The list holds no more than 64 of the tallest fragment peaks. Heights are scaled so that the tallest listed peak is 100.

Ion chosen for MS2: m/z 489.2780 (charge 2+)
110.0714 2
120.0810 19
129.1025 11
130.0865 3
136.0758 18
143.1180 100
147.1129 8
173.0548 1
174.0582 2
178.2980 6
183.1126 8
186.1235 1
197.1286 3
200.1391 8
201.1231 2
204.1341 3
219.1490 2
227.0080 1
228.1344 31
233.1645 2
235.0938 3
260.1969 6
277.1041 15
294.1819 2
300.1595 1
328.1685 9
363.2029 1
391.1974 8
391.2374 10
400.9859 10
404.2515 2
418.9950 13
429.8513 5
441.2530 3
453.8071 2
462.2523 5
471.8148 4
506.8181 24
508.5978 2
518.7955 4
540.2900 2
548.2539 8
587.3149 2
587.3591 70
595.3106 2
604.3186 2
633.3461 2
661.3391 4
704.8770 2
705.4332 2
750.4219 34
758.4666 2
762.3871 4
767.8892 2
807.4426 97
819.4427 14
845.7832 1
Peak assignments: 129.10 = y1-H2O; 130.09 = y1-NH3; 136.08 = immonium Y; 143.12 = a1; 147.11 = y1; 197.13 = PV internal; 200.14 = a2; 228.13 = b2; 260.20 = y2; 294.18 = y5(2+); 328.17 = PVM internal; 363.20 = a3; 391.20 = b3; 391.24 = y3; 441.25 = PVMI internal; 587.31 = b5; 587.36 = y5; 750.42 = y6; 807.44 = y7
Match: [Carbamidomethyl]-IGYPVMIK
Confidence: good
Chemical formula: C46H76N10O11S
Monoisotopic mass: 976.5416 Da
Error: -0.1 ppm
Bond coverage: 6 of 7
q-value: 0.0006
Precursor neutral mass: 976.541 Da

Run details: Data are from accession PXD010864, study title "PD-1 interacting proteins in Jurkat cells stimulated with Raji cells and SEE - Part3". Sample: Homo sapiens. Sample details: strain: Jurkat T cells with Raji B cells; material: cell lysate; extract: Strep-Tactin affinity purification of PD-1 complexes. Peptides were generated by digestion with trypsin. Instrument: Orbitrap Fusion Lumos. These are deconvoluted peaks, so an ion of higher charge, the precursor included, can appear at its 1+ m/z.